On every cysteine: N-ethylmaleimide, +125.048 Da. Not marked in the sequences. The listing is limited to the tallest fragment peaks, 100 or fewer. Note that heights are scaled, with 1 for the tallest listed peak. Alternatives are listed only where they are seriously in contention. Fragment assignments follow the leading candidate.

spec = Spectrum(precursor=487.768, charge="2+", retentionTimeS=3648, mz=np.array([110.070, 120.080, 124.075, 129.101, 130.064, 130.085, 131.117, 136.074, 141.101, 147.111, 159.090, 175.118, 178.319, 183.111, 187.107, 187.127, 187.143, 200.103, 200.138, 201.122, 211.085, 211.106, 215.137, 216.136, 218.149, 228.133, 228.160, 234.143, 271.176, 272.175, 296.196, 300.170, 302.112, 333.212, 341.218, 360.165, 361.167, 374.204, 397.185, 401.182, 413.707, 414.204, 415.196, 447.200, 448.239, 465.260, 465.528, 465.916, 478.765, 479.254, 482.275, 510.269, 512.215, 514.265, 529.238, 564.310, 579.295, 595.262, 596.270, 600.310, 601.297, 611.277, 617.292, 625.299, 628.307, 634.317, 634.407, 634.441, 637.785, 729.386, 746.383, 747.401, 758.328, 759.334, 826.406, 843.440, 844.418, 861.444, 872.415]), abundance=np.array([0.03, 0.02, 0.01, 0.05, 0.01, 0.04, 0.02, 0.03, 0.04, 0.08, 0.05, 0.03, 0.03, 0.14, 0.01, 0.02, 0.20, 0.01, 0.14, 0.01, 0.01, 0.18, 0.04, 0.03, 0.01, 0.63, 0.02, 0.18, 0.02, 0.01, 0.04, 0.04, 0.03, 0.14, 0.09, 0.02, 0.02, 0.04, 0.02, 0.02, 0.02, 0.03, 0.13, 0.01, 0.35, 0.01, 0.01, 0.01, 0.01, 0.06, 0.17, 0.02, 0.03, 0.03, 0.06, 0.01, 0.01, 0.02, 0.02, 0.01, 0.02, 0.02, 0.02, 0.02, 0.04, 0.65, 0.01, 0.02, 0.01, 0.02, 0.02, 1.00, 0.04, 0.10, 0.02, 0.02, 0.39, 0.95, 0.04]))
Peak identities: 147.111 y(1) +K, 234.143 y(2) +S, 333.212 y(3) +V, 448.239 y(4) +D, 634.317 y(5) +W, 747.401 y(6) +L, 374.204 y(6)++, 861.444 y(7) +N, 228.133 b(2) +IN, 341.218 b(3) +L, 129.101 y(1)-H2O, 130.085 y(1)-NH3, 216.136 y(2)-H2O, 617.292 y(5)-NH3, 729.386 y(6)-H2O, 843.440 y(7)-H2O, 844.418 y(7)-NH3, 211.106 b(2)-NH3, 510.269 b(4)-NH3, 625.299 b(5)-NH3, 200.138 a(2), 478.765 precursor-H2O++, 479.254 precursor-NH3++, 187.107 internal VS, 272.175 internal LW-CO, 300.170 internal LW, 302.112 internal WD, 401.182 internal WDV, 415.196 internal LWD, 514.265 internal LWDV, 529.238 internal NLWD, 159.090 imm. W
Rank 1: INLWDVSK
Assignment confidence: 99%
Modifications: none
Monoisotopic mass: 973.5233 Da
Share of listed intensity explained: 78%
Cleavages seen: 7 of 7
Observed mass: 973.521 Da

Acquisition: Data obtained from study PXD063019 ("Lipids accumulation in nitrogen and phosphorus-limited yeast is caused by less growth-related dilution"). The study covers Yarrowia lipolytica and Rhodotorula toruloides. Sample conditions: strain: IFO0880; material: cells; method: label-free data-dependent acquisition, Orbitrap Fusion Lumos. The sample was digested using trypsin. Spectra were acquired by HCD fragmentation.